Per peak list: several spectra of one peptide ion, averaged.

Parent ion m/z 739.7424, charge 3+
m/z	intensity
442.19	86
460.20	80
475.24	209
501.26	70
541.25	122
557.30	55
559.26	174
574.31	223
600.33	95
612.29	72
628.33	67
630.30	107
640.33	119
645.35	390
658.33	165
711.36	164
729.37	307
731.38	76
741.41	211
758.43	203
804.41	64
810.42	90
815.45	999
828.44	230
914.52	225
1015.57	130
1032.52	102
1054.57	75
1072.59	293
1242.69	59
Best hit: VESGSVVAVFGLGTVGLAVAEGAK (confidence 99%)
PTMs: none
Monoisotopic mass: 2216.2052 Da
Intensity explained: 86%
Species: Zea mays
Order not shown by the fragments: V1-S5, A20-K24
Peak identities: y5+ (475.24) | y6+ (574.31) | y7+ (645.35) | y8+ (758.43) | y9+ (815.45) | y10+ (914.52) | y11+ (1015.57) | y12+ (1072.59) | y14+ (1242.69) | b5+ (460.20) | b6+ (559.26) | b7+ (658.33) | b8+ (729.37) | b9+ (828.44) | b11+ (1032.52) | y8-NH3+ (741.41) | y12-H2O+ (1054.57) | b5-H2O+ (442.19) | b6-H2O+ (541.25) | b8-H2O+ (711.36) | b9-H2O+ (810.42)

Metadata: Species: Zea mays. Fragmented by CID.